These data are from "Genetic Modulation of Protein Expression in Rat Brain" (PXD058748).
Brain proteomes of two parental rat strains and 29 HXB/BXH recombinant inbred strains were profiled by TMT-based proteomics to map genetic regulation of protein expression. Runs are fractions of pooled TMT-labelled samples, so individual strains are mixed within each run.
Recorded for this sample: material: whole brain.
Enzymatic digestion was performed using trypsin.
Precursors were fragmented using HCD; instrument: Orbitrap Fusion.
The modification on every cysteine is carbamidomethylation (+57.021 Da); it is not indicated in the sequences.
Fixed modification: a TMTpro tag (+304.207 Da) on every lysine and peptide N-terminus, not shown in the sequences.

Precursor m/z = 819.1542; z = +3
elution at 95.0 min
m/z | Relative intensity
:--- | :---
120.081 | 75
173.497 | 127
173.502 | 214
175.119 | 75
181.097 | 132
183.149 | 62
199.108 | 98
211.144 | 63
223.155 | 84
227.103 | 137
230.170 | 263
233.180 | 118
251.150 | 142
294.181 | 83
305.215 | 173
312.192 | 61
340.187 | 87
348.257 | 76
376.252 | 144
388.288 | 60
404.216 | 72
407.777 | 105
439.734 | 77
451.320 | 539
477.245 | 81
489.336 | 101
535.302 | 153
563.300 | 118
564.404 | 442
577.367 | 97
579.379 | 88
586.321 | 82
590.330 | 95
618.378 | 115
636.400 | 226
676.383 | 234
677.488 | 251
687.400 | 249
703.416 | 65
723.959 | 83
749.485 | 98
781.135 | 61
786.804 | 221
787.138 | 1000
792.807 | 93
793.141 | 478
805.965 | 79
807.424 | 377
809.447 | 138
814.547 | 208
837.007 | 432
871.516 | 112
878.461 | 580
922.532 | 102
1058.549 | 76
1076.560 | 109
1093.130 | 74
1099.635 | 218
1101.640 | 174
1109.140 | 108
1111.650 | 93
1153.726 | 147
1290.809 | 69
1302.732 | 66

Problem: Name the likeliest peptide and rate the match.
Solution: EELMAPTLLPELHLLK [0.99]

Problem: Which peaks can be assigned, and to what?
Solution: 294.181 (internal PTL-H2O), 305.215 (tag ion), 312.192 (internal PTL), 340.187 (internal LPE), 407.777 (y4^2), 451.320 (y1), 477.245 (internal PELH), 535.302 (a2), 563.300 (b2), 564.404 (y2), 577.367 (y7^2), 590.330 (internal PELHL), 676.383 (b3), 677.488 (y3), 703.416 (internal PELHLL), 807.424 (b4), 814.547 (y4), 878.461 (b5), 1058.549 (b7-H2O), 1076.560 (b7), 1153.726 (y7), 1302.732 (b9)

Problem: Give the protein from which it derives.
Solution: Anaphase-promoting complex subunit 1 (Anapc1, A6HQ36), residues 1649 to 1664.